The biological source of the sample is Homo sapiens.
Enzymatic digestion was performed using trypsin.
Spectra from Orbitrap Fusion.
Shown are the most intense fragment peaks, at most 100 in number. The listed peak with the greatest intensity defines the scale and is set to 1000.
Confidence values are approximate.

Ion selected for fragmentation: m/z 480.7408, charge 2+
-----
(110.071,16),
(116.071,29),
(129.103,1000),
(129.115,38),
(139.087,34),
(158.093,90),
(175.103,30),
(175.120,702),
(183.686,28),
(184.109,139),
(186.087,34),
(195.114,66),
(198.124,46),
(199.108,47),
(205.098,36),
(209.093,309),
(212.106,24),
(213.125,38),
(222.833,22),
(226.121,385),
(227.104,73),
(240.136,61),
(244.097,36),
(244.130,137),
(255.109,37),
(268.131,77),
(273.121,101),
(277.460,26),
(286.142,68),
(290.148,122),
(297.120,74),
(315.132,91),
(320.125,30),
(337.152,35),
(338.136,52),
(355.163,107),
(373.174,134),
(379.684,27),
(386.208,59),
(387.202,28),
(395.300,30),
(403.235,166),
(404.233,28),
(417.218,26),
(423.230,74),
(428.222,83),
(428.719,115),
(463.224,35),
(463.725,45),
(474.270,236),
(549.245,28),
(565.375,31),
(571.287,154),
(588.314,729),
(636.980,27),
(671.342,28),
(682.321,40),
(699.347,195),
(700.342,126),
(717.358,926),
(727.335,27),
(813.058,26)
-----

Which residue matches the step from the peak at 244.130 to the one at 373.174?
With a residue mass of 129.043, glutamate (E) matches the gap of 129.044.

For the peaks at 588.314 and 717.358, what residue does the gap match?
The peaks are 129.044 apart, matching glutamate (E) with residue mass 129.043.

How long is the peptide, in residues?
Residue count: 8.

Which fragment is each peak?
imm(R)	129.115
y1-NH3	158.093
y1	175.120
int(NA)	186.087
b2-H2O	226.121
b2-NH3	227.104
b2	244.130
y2-NH3	273.121
y2	290.148
int(ENA-H2O)	297.120
int(ENA)	315.132
b3-H2O	355.163
b3	373.174
y3-NH3	386.208
y3	403.235
y7^2	423.230
y4	474.270
y5-NH3	571.287
y5	588.314
b6	671.342
y6-H2O	699.347
y6	717.358

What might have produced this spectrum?
DKENALDR 98%

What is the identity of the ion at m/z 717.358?
Ion y6 is the peak at m/z 717.358: the last 6 residues (ENALDR), charge 1+.

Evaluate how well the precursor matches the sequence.
Expected m/z 480.7409; deviation -0.2 ppm.

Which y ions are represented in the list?
y1, y2, y3, y4, y5, y6 and y7.